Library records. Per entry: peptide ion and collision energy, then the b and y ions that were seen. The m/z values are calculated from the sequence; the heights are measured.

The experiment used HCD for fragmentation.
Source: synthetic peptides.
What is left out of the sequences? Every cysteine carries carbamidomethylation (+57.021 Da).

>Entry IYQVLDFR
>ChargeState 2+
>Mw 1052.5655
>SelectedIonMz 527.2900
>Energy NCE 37
{175.119, 9} <y1>;
{277.155, 8} <b2>;
{322.187, 100} <y2>;
{405.213, 5} <b3>;
{437.214, 9} <y3>;
{550.298, 14} <y4>;
{649.367, 26} <y5>;
{777.425, 32} <y6>;
{940.489, 14} <y7>

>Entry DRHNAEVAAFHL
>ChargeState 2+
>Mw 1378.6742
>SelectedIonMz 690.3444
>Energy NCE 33
{132.102, 5} <y1>;
{269.161, 100} <y2>;
{272.135, 4} <b2>;
{362.162, 11} <b6(2+)>;
{411.696, 20} <b7(2+)>;
{416.229, 16} <y3>;
{447.215, 46} <b8(2+)>;
{482.733, 35} <b9(2+)>;
{487.266, 6} <y4>;
{554.780, 3} <y10(2+)>;
{556.268, 5} <b10(2+)>;
{558.303, 5} <y5>;
{594.274, 4} <b5>;
{624.797, 22} <b11(2+)>;
{632.831, 13} <y11(2+)>;
{723.317, 14} <b6>;
{822.385, 9} <b7>;
{893.422, 12} <b8>;
{964.460, 35} <b9>;
{1111.528, 70} <b10>

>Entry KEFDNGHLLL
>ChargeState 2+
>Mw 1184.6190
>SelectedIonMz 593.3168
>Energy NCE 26
{245.186, 18} <y2>;
{414.685, 67} <b7(2+)>;
{471.227, 100} <b8(2+)>;
{520.240, 8} <b4>;
{527.769, 73} <b9(2+)>;
{666.393, 6} <y6>;
{691.305, 4} <b6>;
{781.420, 4} <y7>;
{828.363, 33} <b7>;
{928.489, 12} <y8>;
{941.448, 24} <b8>;
{1057.531, 12} <y9>

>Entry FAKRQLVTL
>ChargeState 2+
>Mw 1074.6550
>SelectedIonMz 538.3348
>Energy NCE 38
{132.102, 35} <y1>;
{219.113, 25} <b2>;
{233.150, 100} <y2>;
{316.187, 12} <b5(2+)>;
{372.729, 23} <b6(2+)>;
{422.264, 17} <b7(2+)>;
{429.282, 4} <y7(2+)>;
{464.801, 4} <y8(2+)>;
{472.787, 6} <b8(2+)>;
{503.309, 21} <b4>;
{631.367, 33} <b5>;
{729.462, 15} <y6>;
{744.452, 77} <b6>;
{843.520, 67} <b7>;
{857.557, 31} <y7>;
{928.594, 17} <y8>;
{944.568, 4} <b8>